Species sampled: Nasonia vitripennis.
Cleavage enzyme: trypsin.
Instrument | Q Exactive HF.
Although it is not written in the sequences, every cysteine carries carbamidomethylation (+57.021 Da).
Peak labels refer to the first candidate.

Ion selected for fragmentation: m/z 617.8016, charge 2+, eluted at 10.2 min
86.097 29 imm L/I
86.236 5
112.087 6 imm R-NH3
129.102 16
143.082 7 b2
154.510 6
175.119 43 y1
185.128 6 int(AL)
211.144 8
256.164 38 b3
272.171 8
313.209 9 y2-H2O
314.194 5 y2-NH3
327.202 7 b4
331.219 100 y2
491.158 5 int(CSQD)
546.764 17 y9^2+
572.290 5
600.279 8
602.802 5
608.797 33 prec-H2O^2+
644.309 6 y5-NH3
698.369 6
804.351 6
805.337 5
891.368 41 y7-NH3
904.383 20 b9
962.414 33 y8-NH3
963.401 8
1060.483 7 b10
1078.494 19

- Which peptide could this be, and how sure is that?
  * AALASCSQDRR (99%)

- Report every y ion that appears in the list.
  y1, y2 and y9.